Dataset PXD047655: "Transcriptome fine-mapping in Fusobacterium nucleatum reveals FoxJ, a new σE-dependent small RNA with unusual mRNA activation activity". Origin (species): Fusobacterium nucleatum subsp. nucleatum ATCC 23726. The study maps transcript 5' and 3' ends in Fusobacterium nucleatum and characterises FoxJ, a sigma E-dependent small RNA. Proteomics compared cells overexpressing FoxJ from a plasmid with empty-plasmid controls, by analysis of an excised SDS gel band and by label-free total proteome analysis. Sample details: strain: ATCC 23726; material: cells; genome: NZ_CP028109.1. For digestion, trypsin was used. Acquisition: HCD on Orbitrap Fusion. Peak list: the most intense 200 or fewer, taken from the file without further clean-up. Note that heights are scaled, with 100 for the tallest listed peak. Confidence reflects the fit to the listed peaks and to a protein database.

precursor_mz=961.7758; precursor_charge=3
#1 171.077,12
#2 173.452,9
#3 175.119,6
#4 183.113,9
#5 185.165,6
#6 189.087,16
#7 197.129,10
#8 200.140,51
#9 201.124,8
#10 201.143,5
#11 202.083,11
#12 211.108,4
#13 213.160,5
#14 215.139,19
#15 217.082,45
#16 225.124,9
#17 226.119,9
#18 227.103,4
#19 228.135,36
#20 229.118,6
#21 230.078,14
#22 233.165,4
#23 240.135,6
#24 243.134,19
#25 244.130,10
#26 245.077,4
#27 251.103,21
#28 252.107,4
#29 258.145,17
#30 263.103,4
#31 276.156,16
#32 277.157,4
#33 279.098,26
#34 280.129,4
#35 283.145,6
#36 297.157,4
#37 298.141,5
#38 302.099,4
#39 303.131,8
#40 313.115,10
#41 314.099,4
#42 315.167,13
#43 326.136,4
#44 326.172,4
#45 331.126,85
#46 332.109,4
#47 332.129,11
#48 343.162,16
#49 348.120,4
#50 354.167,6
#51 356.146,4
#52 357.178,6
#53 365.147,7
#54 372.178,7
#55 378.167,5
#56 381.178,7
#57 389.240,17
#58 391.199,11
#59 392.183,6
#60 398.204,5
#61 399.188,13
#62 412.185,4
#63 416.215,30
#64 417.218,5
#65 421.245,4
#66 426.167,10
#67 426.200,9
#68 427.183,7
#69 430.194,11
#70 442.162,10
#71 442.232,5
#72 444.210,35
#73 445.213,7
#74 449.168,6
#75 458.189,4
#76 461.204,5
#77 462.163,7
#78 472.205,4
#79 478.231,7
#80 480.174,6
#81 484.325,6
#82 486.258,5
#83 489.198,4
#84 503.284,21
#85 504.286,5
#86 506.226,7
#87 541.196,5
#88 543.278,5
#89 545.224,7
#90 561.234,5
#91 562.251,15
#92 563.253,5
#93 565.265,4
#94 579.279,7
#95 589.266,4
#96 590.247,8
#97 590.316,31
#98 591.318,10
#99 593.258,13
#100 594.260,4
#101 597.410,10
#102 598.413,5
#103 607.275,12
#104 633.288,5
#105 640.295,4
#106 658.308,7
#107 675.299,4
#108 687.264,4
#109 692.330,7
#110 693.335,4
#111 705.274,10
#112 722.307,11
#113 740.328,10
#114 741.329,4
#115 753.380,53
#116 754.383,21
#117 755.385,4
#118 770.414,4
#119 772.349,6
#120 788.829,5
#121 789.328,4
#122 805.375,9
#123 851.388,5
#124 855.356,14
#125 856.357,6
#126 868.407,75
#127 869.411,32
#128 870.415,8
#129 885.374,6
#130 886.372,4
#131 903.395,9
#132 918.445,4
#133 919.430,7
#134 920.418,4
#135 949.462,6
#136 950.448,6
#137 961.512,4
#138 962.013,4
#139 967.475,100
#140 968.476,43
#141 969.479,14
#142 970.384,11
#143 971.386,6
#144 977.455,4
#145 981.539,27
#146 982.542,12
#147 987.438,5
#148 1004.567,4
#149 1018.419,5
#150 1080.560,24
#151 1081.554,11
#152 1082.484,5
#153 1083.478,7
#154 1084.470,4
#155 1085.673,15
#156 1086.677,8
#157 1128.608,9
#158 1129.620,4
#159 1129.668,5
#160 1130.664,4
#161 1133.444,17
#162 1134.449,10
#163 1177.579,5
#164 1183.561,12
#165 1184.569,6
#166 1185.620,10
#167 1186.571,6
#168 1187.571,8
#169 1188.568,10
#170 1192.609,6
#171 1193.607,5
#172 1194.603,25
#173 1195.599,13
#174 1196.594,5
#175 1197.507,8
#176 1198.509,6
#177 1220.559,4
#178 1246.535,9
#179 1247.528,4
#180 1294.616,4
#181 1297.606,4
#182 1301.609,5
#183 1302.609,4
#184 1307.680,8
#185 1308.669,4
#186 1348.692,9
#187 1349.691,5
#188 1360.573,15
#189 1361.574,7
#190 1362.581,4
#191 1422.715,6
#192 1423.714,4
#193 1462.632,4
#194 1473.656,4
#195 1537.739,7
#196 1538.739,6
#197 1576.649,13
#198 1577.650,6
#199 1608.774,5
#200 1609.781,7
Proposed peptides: {"TDNLYDYFDKADDLNIVDYSNLEK": "99%"}
Modifications: none | Formula: C128H187N29O47 | Monoisotopic mass: 2882.3134 Da | Mass error: -2.7 ppm | Explained intensity: 66% | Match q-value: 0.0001 | Species: Fusobacterium nucleatum | Neutral mass: 2882.306 Da | Stretches of unproven order: T1-D2, Y7-K10, E23-K24
Assigned peaks:
* 185.165 = int IV-CO
* 189.087 = a2
* 200.140 = int KA
* 201.124 = int DL-CO
* 201.143 = int KA isotope
* 202.083 = int SN
* 213.160 = int IV
* 215.139 = int LE-CO
* 217.082 = b2
* 225.124 = int LE-H2O
* 228.135 = int NL
* 229.118 = int DL
* 230.078 = int DN
* 243.134 = int LE
* 244.130 = int DK
* 251.103 = int YS
* 252.107 = int YS isotope
* 258.145 = y2-H2O
* 263.103 = int FD
* 276.156 = y2
* 277.157 = int LY
* 279.098 = int YD
* 302.099 = int ADD
* 303.131 = a3
* 313.115 = b3-H2O
* 314.099 = b3-NH3
* 315.167 = int DKA
* 331.126 = b3
* 332.129 = b3 isotope
* 343.162 = int DNL
* 357.178 = int NLE
* 365.147 = int YSN
* 378.167 = int VDY
* 389.240 = y3
* 391.199 = int NLY
* 392.183 = int LYD
* 416.215 = a4
* 417.218 = a4 isotope
* 426.167 = int DYF
* 426.200 = b4-H2O
* 427.183 = b4-NH3
* 430.194 = int DKAD
* 442.162 = int YDY
* 442.232 = int NIVD
* 444.210 = b4
* 445.213 = b4 isotope
* 458.189 = int DDLN
* 478.231 = int YSNL
* 480.174 = int DYSN
* 486.258 = y4-NH3
* 503.284 = y4
* 504.286 = y4 isotope
* 506.226 = int DNLY
* 541.196 = int DYFD
* 579.279 = a5
* 589.266 = b5-H2O
* 590.247 = b5-NH3
* 590.316 = y5
* 591.318 = y5 isotope
* 607.275 = b5
* 705.274 = b6-NH3
* 722.307 = b6
* 753.380 = y6
* 754.383 = y6 isotope
* 755.385 = y6 2nd isotope
* 788.829 = b13++
* 789.328 = b13++ isotope
* 851.388 = y7-NH3
* 868.407 = y7
* 869.411 = y7 isotope
* 870.415 = y7 2nd isotope
* 949.462 = y8-H2O
* 950.448 = y8-NH3
* 967.475 = y8
* 968.476 = y8 isotope
* 969.479 = y8 2nd isotope
* 1080.560 = y9
* 1081.554 = y9 isotope
* 1177.579 = y10-NH3
* 1194.603 = y10
* 1195.599 = y10 isotope
* 1196.594 = y10 2nd isotope
* 1220.559 = y20++
* 1307.680 = y11
* 1422.715 = y12
* 1423.714 = y12 isotope
* 1537.739 = y13
* 1538.739 = y13 isotope
* 1576.649 = b13
* 1577.650 = b13 isotope
* 1608.774 = y14
* 1609.781 = y14 isotope